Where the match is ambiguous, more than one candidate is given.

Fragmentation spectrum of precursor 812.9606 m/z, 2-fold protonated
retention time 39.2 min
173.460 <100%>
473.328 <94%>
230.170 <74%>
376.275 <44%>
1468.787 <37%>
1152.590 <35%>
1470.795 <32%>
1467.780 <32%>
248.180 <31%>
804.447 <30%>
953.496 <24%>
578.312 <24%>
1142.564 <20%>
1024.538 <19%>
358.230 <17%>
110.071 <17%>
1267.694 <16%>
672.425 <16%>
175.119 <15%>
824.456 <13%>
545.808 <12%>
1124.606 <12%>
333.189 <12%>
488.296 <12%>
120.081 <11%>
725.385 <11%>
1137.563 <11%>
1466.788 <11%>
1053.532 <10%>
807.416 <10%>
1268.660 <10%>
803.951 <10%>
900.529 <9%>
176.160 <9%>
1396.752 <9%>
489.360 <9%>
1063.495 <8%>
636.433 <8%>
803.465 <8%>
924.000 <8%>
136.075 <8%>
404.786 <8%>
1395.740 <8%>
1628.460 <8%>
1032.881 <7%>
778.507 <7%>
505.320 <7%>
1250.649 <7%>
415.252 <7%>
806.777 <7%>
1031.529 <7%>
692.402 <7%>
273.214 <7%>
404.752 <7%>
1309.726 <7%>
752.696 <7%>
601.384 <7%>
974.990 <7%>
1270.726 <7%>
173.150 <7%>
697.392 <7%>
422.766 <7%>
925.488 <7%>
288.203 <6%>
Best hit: (+229.16)-QGYFVEAQPK(+229.16) [almost certain, 99%]
Mods: a TMT 6/10/11-plex tag on the N-terminus and a TMT 6/10/11-plex tag on K10
Elemental formula: C70[13C]8H119N15[15N]2O20
Calculated monoisotopic mass: 1623.9026 Da
Precursor mass error: +2.5 ppm
Share of listed intensity explained: 47%
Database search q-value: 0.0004
Protein match: Serum amyloid P-component (APCS, P02743)
Assignments: 120.081 = immonium F; 136.075 = immonium Y; 230.170 = cleaved tag; 358.230 = b1; 376.275 = y1; 415.252 = b2; 473.328 = y2; 578.312 = b3; 601.384 = y3; 672.425 = y4; 697.392 = a4; 725.385 = b4; 803.951 = precursor-18^2; 804.447 = precursor-17^2; 807.416 = b5-17; 824.456 = b5; 900.529 = y6; 953.496 = b6; 1024.538 = b7; 1152.590 = b8; 1250.649 = y9-17; 1267.694 = y9

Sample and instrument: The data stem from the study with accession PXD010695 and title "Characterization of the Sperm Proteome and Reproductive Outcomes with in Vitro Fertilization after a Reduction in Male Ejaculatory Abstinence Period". The biological source of the sample is Homo sapiens. Recorded for this sample: material: sperm from semen; clinical group: normal. Proteins were subjected to digestion with trypsin. The instrument was Orbitrap Fusion, and the fragmentation method was HCD.